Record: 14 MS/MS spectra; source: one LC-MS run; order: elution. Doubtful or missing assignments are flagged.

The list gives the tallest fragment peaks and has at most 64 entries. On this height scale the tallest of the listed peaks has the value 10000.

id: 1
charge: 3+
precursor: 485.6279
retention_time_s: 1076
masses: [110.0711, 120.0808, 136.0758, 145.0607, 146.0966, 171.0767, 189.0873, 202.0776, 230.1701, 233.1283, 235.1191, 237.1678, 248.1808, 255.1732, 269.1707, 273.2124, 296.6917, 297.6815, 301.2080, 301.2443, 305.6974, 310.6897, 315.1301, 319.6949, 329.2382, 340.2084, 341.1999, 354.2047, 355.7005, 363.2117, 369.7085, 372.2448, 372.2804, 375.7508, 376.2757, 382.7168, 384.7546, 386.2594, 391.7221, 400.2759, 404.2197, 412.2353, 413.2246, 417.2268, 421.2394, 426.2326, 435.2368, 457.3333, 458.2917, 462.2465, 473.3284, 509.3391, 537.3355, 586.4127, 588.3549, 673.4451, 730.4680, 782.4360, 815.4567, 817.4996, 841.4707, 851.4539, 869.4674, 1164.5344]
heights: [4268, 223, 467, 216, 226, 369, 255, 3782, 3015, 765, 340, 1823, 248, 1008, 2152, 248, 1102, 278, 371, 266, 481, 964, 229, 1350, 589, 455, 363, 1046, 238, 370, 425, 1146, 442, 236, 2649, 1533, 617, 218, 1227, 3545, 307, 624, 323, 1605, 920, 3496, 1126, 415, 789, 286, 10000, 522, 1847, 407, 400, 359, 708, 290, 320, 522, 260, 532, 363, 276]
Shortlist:
#1 [+229.1629]-VAHTSGSLPK[+229.1629] | 0.99
Chemical formula: C59[13C]8H113N15[15N]2O18 | Bonds covered: 9 of 9 | Precursor neutral mass: 1453.862 Da
Peaks accounted for: 110.0711 Imm-H, 145.0607 int. SG, 171.0767 int. TS-18, 189.0873 int. TS, 230.1701 tag ion, 237.1678 y(2)^2, 269.1707 b(3)^2, 301.2443 a(1), 310.6897 b(4)-18^2, 319.6949 b(4)^2, 329.2382 b(1), 354.2047 b(5)-18^2, 363.2117 b(5)^2, 372.2804 a(2), 376.2757 y(1), 382.7168 b(6)-18^2, 391.7221 b(6)^2, 400.2759 b(2), 426.2326 b(7)-18^2, 435.2368 b(7)^2, 473.3284 y(2), 509.3391 a(3), 537.3355 b(3), 586.4127 y(3), 673.4451 y(4), 730.4680 y(5), 782.4360 b(6), 817.4996 y(6), 841.4707 a(7), 851.4539 b(7)-18, 869.4674 b(7)

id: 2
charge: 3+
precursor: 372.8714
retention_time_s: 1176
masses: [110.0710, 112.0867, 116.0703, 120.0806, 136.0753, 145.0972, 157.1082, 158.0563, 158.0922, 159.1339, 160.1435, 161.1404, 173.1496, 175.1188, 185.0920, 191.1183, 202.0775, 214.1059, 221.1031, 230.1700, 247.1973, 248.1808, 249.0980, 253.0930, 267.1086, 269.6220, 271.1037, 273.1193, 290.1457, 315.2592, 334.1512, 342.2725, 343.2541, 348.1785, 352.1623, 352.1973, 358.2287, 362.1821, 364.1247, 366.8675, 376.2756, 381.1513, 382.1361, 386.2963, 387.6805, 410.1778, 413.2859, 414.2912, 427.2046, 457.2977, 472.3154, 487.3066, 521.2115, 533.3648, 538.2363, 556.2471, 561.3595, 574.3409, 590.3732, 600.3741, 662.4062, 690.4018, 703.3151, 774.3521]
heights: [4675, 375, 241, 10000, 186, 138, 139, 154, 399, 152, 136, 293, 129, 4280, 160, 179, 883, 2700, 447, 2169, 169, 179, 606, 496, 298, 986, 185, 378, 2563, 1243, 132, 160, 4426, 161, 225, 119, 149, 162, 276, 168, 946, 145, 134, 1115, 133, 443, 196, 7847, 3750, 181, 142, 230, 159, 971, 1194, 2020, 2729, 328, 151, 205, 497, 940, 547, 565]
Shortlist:
#1 [+229.1629]-LAFEHDR | 0.99
Chemical formula: C47[13C]4H78N13[15N]O14 | Bonds covered: 6 of 6 | Precursor neutral mass: 1115.592 Da
Peaks accounted for: 110.0710 Imm-H, 112.0867 Imm-R-17, 120.0806 Imm-F, 157.1082 y(1)-18, 158.0922 y(1)-17, 175.1188 y(1), 214.1059 y(3)^2, 230.1700 tag ion, 249.0980 int. EH-18, 253.0930 int. HD, 267.1086 int. EH, 269.6220 y(4)-18^2, 273.1193 y(2)-17, 290.1457 y(2), 315.2592 a(1), 343.2541 b(1), 352.1623 y(5)^2, 364.1247 int. EHD-18, 366.8675 precursor-18^3, 382.1361 int. EHD, 386.2963 a(2), 387.6805 y(6)^2, 410.1778 y(3)-17, 414.2912 b(2), 427.2046 y(3), 533.3648 a(3), 538.2363 y(4)-18, 556.2471 y(4), 561.3595 b(3), 662.4062 a(4), 690.4018 b(4), 703.3151 y(5), 774.3521 y(6)

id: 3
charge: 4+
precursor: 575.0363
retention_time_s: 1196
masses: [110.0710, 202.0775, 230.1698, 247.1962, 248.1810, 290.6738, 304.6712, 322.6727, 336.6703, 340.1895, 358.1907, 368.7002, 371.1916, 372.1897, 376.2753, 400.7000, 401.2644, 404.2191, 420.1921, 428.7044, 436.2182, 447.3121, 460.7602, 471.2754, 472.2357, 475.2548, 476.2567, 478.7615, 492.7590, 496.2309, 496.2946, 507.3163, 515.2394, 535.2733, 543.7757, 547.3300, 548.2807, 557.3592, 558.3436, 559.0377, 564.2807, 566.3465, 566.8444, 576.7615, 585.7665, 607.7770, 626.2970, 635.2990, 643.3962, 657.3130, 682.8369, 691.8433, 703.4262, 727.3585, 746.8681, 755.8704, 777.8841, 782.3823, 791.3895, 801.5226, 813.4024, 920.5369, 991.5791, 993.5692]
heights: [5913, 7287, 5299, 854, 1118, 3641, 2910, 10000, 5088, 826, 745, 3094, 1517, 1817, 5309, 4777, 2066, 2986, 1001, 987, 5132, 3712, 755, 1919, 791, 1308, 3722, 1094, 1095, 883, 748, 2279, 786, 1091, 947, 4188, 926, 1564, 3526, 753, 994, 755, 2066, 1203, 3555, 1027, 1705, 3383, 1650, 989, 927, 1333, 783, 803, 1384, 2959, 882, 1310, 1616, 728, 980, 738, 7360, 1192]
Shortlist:
#1 [+229.1629]-TM[+15.9949]GHAGAIVGGAEDTAQAK[+229.1629] and a calcium ion in place of two protons (+37.947 Da), position not fixed by the fragments | 0.90
Precursor neutral mass: 2296.116 Da
Peaks accounted for: 110.0710 Imm-H, 230.1698 tag ion, 336.6703 b(4)^2, 372.1897 b(5)^2, 376.2753 y(1), 400.7000 b(6)^2, 436.2182 b(7)^2, 447.3121 y(2), 471.2754 b(3)-64, 492.7590 b(8)^2, 515.2394 y(7)^2, 535.2733 b(3), 557.3592 y(3)-18, 558.3436 y(3)-17, 559.0377 precursor-64^4, 607.7770 y(10)^2, 657.3130 y(11)^2, 777.8841 y(14)^2, 782.3823 b(6)-18, 813.4024 y(15)^2

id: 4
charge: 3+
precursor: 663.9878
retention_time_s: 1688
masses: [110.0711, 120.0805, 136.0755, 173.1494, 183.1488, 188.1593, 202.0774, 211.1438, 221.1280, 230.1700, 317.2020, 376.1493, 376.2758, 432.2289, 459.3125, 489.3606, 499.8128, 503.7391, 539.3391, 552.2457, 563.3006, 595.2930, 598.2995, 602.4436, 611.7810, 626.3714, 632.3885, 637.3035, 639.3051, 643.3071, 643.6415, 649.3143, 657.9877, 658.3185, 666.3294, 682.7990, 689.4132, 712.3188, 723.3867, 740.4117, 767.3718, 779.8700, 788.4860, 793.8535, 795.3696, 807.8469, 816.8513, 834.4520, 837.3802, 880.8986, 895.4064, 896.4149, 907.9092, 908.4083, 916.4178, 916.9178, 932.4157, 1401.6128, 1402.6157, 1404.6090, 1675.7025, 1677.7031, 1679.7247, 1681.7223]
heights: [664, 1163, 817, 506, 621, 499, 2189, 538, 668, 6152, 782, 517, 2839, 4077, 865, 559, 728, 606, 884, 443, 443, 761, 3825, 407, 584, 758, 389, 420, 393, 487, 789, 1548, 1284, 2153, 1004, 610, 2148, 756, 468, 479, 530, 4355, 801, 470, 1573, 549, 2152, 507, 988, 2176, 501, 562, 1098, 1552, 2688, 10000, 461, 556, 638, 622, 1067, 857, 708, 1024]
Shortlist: no peptide assigned
Precursor neutral mass: 1988.942 Da

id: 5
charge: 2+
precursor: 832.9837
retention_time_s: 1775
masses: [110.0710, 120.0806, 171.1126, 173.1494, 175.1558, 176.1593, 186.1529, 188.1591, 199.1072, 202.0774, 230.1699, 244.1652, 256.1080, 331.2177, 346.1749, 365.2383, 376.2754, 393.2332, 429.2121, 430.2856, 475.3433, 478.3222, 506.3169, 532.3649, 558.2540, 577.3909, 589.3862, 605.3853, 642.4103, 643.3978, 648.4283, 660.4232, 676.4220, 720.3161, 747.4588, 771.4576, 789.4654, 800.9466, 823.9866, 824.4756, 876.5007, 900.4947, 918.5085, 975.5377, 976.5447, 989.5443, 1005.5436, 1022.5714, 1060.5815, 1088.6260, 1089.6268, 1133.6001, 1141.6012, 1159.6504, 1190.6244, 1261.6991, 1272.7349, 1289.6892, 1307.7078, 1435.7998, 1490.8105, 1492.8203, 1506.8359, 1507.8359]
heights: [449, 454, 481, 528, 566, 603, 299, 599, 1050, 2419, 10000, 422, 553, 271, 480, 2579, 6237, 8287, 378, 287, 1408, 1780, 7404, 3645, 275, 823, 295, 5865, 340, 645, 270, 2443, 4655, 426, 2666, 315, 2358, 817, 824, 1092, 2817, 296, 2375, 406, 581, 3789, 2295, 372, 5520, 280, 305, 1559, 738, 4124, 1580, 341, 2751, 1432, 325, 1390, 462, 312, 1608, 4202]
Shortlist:
#1 [+229.1629]-YIVAAEEQGVK[+229.1629] | 0.99
Chemical formula: C70[13C]8H127N15[15N]2O22 | Bonds covered: 10 of 10 | Precursor neutral mass: 1663.953 Da
Peaks accounted for: 171.1126 int. VA, 230.1699 tag ion, 365.2383 a(1), 376.2754 y(1), 393.2332 b(1), 475.3433 y(2), 478.3222 a(2), 506.3169 b(2), 532.3649 y(3), 577.3909 a(3), 605.3853 b(3), 642.4103 y(4)-18, 643.3978 y(4)-17, 648.4283 a(4), 660.4232 y(4), 676.4220 b(4), 747.4588 b(5), 771.4576 y(5)-18, 789.4654 y(5), 824.4756 precursor-17^2, 876.5007 b(6), 900.4947 y(6)-18, 918.5085 y(6), 989.5443 y(7), 1005.5436 b(7), 1060.5815 y(8), 1133.6001 b(8), 1159.6504 y(9), 1190.6244 b(9), 1261.6991 a(10), 1272.7349 y(10), 1289.6892 b(10)

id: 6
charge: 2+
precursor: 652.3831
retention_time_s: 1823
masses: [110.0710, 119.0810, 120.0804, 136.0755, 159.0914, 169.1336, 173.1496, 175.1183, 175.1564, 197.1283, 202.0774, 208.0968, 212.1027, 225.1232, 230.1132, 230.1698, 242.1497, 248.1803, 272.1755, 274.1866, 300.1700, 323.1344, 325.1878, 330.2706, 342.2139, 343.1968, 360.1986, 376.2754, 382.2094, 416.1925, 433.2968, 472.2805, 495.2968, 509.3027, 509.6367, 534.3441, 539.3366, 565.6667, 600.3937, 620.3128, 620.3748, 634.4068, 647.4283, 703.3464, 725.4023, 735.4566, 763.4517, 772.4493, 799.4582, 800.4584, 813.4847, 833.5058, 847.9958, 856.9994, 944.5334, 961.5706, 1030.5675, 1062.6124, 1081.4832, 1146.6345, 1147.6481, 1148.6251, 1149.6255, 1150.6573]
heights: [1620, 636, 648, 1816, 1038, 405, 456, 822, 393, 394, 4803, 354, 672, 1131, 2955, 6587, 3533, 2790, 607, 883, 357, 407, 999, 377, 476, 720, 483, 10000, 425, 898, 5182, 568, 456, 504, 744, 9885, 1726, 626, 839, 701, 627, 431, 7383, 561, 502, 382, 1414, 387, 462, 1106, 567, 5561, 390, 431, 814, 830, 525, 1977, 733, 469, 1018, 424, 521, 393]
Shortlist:
#1 LQTQWLTGK[+229.1629] | 0.99
Chemical formula: C57[13C]4H99N14[15N]O16 | Bonds covered: 7 of 8 | Precursor neutral mass: 1302.752 Da
Peaks accounted for: 159.0914 Imm-W, 212.1027 int. QT-18, 225.1232 b(2)-17, 230.1132 int. QT, 230.1698 tag ion, 242.1497 b(2), 272.1755 int. WL-28, 300.1700 int. WL, 325.1878 b(3)-18, 343.1968 b(3), 376.2754 y(1), 416.1925 int. TQW, 433.2968 y(2), 472.2805 y(6)-18^2, 534.3441 y(3), 647.4283 y(4), 833.5058 y(5), 944.5334 y(6)-17, 961.5706 y(6), 1062.6124 y(7)

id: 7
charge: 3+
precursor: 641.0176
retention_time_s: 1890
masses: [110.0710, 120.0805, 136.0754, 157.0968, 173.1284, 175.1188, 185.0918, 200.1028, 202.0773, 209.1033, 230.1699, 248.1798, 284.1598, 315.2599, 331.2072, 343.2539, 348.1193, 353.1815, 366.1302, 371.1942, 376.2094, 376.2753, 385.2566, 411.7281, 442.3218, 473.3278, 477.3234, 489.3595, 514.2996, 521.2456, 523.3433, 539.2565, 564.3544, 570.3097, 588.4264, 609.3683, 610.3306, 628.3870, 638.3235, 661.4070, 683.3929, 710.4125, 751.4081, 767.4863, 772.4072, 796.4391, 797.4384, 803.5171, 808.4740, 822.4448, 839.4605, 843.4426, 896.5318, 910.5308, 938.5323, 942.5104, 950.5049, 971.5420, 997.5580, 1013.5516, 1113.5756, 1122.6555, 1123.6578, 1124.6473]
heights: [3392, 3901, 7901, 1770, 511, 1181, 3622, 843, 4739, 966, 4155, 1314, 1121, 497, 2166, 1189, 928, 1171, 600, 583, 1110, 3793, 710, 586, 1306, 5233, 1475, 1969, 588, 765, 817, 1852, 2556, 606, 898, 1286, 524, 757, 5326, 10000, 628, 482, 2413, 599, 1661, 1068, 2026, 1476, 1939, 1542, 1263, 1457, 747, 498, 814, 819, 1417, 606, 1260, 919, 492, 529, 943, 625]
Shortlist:
#1 AHASTAVIAQYFPSTK[+229.1629] | 0.99
Chemical formula: C85[13C]4H138N21[15N]O25 | Bonds covered: 11 of 15 | Precursor neutral mass: 1920.031 Da
Peaks accounted for: 110.0710 Imm-H, 120.0805 Imm-F, 136.0754 Imm-Y, 157.0968 int. PS-28, 185.0918 int. PS, 200.1028 int. AQ, 209.1033 b(2), 230.1699 tag ion, 331.2072 y(4)^2, 376.2094 b(8)^2, 376.2753 y(1), 411.7281 b(9)^2, 477.3234 y(2), 521.2456 b(6)-18, 539.2565 b(6), 564.3544 y(3), 610.3306 a(7), 638.3235 b(7), 661.4070 y(4), 751.4081 b(8), 808.4740 y(5), 822.4448 b(9), 950.5049 b(10), 971.5420 y(6), 1113.5756 b(11)

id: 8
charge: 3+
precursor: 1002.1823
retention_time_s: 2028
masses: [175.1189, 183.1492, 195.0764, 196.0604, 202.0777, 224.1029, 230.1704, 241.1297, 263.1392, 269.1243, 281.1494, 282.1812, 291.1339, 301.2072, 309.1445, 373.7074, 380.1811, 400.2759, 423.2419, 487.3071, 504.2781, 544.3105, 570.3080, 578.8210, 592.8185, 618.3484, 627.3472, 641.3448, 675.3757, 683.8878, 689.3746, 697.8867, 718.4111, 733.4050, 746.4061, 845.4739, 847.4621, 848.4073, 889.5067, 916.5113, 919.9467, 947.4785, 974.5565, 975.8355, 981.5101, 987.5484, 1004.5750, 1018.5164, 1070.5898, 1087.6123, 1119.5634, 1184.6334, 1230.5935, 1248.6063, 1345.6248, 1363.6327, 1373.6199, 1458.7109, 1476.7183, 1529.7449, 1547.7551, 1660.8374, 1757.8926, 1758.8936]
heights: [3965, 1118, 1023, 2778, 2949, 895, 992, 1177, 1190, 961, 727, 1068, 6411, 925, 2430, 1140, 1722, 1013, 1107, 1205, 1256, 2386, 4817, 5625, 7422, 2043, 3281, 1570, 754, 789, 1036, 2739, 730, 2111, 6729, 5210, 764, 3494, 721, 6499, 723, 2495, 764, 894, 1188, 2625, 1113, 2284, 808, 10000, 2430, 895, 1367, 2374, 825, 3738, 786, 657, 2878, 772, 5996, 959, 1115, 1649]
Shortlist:
#1 [+229.1629]-AVSMQVAAMNPIALDENAVSQETIDR as its M+2 isotope | 0.95
Chemical formula: C123[13C]4H213N34[15N]O44S2 | Bonds covered: 13 of 25 | Precursor neutral mass: 3003.525 Da (M+2 peak)
Peaks accounted for: 175.1189 y(1), 230.1704 tag ion, 282.1812 int. PIA, 301.2072 b(1), 400.2759 b(2), 487.3071 b(3), 504.2781 y(4), 618.3484 b(4), 718.4111 a(5), 746.4061 b(5), 845.4739 b(6), 848.4073 y(7), 916.5113 b(7), 947.4785 y(8), 987.5484 b(8), 1018.5164 y(9)

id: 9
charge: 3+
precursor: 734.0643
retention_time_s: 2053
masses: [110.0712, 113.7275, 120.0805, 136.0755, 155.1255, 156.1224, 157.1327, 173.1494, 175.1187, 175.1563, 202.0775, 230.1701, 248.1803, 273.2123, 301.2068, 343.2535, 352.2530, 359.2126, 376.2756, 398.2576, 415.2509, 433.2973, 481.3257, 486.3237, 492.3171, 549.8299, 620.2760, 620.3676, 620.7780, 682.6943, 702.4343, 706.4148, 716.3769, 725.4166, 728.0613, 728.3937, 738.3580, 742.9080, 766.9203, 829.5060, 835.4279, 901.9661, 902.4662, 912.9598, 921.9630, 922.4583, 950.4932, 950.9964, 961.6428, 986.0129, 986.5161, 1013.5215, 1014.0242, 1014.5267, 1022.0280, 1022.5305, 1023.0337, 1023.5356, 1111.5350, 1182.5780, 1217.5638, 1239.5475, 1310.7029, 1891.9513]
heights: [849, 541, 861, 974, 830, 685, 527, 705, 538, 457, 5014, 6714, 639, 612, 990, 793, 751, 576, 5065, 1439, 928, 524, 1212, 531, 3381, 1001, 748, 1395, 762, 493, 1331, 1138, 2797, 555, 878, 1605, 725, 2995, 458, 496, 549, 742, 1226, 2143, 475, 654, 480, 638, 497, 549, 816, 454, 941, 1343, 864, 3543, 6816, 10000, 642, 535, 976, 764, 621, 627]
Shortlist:
#1 [+229.1629]-ANVSDAWEDIK[+229.1629]DK[+229.1629] and a sodium ion in place of a proton (+21.982 Da), position not fixed by the fragments | 0.90
Precursor neutral mass: 2199.171 Da
Peaks accounted for: 230.1701 tag ion, 273.2123 a(1), 301.2068 b(1), 376.2756 y(1), 415.2509 b(2), 481.3257 y(4)^2, 486.3237 a(3), 549.8299 y(5)^2, 716.3769 b(5), 728.0613 precursor-18^3, 728.3937 precursor-17^3, 742.9080 y(8)^2, 835.4279 y(10)-17^2, 912.9598 b(12)^2, 950.4932 y(12)^2, 950.9964 y(12)^2 M+1, 961.6428 y(4), 1239.5475 b(9)

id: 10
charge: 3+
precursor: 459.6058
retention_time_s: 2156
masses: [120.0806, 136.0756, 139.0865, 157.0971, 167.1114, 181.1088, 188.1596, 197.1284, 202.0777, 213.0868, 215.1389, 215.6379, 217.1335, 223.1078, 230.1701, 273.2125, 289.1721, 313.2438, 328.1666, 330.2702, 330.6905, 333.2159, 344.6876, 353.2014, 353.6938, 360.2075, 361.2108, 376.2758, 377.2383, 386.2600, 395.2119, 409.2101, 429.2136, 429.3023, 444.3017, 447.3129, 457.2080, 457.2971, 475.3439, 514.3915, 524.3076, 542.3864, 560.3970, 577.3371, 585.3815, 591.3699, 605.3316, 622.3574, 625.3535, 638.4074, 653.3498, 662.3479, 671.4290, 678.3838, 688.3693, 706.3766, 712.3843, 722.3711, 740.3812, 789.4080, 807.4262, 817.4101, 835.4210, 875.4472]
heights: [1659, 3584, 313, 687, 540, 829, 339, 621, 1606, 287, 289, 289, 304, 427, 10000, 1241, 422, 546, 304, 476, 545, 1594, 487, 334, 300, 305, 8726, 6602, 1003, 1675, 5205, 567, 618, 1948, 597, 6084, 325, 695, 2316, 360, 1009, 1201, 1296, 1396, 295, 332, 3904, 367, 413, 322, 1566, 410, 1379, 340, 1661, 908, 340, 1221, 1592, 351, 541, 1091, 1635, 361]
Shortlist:
#1 [+229.1629]-MPFTE[-18.0106]IAK[+229.1629] | 0.75
#2 [+229.1629]-MPFT[-18.0106]EIAK[+229.1629] | 0.10
The site of the modification is ambiguous.
Precursor neutral mass: 1375.796 Da
Peaks accounted for for the leading candidate: 120.0806 Imm-F, 213.0868 int. TE[-18.0106], 230.1701 tag ion, 333.2159 a(1), 361.2108 b(1), 376.2758 y(1), 429.3023 y(2)-18, 447.3129 y(2), 457.2080 int. PFTE[-18.0106], 542.3864 y(3)-18, 560.3970 y(3), 577.3371 a(3), 605.3316 b(3), 671.4290 y(4), 678.3838 a(4), 688.3693 b(4)-18, 706.3766 b(4), 817.4101 b(5)

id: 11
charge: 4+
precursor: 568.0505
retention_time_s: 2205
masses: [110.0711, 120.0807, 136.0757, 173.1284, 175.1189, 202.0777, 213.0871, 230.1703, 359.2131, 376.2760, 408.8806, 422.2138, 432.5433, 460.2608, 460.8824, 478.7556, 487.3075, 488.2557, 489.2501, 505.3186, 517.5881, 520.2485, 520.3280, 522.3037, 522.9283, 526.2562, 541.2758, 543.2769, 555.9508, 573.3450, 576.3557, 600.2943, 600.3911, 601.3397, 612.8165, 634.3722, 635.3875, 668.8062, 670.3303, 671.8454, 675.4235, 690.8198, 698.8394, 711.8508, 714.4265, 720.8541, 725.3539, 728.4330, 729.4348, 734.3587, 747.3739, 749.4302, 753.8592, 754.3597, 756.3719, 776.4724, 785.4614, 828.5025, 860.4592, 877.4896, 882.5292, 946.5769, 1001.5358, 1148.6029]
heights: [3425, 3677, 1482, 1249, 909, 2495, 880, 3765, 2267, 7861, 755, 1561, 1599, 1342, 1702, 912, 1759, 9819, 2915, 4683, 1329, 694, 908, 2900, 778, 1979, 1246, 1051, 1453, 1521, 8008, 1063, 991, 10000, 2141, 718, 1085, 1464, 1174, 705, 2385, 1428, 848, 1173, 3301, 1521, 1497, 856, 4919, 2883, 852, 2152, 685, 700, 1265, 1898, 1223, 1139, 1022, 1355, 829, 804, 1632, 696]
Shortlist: no confident match
Precursor neutral mass: 2268.173 Da

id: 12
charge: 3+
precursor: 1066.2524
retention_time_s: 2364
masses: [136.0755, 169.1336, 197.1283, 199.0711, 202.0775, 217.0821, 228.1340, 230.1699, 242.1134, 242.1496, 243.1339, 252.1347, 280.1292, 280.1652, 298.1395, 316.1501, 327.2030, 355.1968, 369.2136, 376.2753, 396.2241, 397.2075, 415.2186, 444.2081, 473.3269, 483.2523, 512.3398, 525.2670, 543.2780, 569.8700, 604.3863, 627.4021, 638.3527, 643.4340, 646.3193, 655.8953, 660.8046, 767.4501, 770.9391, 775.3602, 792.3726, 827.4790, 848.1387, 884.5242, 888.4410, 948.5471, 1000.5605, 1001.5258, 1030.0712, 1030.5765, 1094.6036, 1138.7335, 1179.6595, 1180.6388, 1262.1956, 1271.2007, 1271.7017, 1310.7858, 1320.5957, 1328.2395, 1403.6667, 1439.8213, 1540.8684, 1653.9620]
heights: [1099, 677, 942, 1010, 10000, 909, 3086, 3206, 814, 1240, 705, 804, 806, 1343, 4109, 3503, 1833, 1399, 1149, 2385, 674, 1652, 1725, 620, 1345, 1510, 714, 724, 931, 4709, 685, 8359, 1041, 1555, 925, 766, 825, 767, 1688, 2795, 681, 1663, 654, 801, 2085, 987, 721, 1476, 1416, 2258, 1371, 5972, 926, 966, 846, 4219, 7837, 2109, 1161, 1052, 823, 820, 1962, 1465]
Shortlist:
#1 ESVVQLPSGLQYEIITEGDGPK[+229.1629]PGPK[+229.1629] | 0.99
Chemical formula: C138[13C]8H236N32[15N]2O45 | Bonds covered: 15 of 25 | Precursor neutral mass: 3195.735 Da
Peaks accounted for: 136.0755 Imm-Y, 199.0711 b(2)-18, 217.0821 b(2), 228.1340 int. VQ, 230.1699 tag ion, 242.1134 int. PSG, 242.1496 int. QL, 243.1339 int. EI, 252.1347 int. PGP, 298.1395 b(3)-18, 316.1501 b(3), 327.2030 int. VVQ, 355.1968 int. LPSG, 376.2753 y(1), 397.2075 b(4)-18, 415.2186 b(4), 473.3269 y(2), 483.2523 int. PSGLQ, 512.3398 y(3)-18, 525.2670 b(5)-18, 543.2780 b(5), 569.8700 y(7)^2, 627.4021 y(4), 638.3527 b(6)-18, 646.3193 int. PSGLQY, 655.8953 y(9)^2, 770.9391 y(11)^2, 827.4790 y(12)^2, 948.5471 y(14)^2, 1030.0712 y(15)^2, 1030.5765 y(15)^2 M+1, 1138.7335 y(7), 1262.1956 y(20)-18^2, 1271.2007 y(20)^2, 1271.7017 y(20)^2 M+1, 1310.7858 y(9), 1439.8213 y(10), 1540.8684 y(11), 1653.9620 y(12)

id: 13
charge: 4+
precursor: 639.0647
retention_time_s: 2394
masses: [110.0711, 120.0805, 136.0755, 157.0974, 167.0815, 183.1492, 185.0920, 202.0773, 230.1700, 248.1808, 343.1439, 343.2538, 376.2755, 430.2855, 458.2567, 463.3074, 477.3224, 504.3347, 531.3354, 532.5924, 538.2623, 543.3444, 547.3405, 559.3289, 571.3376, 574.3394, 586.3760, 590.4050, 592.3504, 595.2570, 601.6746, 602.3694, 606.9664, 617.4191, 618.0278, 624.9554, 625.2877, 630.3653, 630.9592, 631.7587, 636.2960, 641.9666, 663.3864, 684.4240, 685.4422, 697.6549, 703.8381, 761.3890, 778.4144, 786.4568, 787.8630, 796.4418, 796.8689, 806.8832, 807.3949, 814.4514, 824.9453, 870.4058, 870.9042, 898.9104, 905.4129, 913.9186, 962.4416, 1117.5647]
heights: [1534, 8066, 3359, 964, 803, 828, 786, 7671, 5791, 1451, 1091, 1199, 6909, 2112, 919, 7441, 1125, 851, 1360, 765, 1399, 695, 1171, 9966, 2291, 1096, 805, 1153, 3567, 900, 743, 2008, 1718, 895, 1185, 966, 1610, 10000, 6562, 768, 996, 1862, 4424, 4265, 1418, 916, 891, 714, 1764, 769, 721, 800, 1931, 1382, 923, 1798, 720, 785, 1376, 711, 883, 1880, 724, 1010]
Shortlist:
#1 [+229.1629]-LSEAPSFGESILNYDAESK[+229.1629] with a calcium ion in place of two protons (+37.947 Da) (unlocalised) | 0.90
Precursor neutral mass: 2552.230 Da
Peaks accounted for: 120.0805 Imm-F, 136.0755 Imm-Y, 157.0974 int. PS-28, 167.0815 int. PS-18, 185.0920 int. PS, 230.1700 tag ion, 343.2538 b(1), 376.2755 y(1), 430.2855 b(2), 463.3074 y(2), 531.3354 a(3), 559.3289 b(3), 574.3394 y(3)-18, 592.3504 y(3), 602.3694 a(4), 630.3653 b(4), 663.3864 y(4), 761.3890 y(5)-17, 778.4144 y(5), 786.4568 a(6), 787.8630 y(12)-18^2, 796.4418 b(6)-18, 796.8689 y(12)^2, 814.4514 b(6), 870.4058 y(13)^2, 870.9042 y(13)^2 M+1, 905.4129 y(14)-17^2, 913.9186 y(14)^2, 962.4416 y(15)^2

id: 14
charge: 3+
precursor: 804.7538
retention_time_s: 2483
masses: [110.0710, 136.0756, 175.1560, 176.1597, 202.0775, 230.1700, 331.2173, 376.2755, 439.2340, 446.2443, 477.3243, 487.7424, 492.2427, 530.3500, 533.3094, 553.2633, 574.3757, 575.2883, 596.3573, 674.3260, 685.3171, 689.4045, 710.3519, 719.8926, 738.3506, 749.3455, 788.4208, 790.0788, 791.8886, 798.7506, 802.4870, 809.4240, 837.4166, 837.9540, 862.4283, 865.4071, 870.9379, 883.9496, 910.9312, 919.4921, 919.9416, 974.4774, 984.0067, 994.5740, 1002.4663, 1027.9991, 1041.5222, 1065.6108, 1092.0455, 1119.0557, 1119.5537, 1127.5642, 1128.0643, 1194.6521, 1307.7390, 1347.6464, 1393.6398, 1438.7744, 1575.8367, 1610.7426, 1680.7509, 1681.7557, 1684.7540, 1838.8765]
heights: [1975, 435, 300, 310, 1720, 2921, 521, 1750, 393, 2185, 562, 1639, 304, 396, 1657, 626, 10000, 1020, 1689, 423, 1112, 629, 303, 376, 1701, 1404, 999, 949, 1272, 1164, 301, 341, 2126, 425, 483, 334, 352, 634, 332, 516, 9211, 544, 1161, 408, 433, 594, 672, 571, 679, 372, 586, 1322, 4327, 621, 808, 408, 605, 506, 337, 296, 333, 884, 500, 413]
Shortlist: unassigned
Precursor neutral mass: 2411.240 Da

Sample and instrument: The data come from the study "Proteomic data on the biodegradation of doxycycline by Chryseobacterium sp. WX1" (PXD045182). Derived from Chryseobacterium sp. P567. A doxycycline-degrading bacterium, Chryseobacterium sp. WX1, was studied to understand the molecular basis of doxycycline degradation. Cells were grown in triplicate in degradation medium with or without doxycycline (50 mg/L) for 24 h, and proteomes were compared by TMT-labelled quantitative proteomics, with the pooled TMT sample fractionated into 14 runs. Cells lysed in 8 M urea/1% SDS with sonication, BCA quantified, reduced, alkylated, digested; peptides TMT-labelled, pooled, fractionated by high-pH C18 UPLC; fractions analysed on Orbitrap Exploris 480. Experimental condition: strain: WX1; material: cells; time: 24 h; medium: doxycycline degradation medium. The peptides result from digestion with trypsin. Mass spectrometer Orbitrap Exploris 480, fragmentation HCD.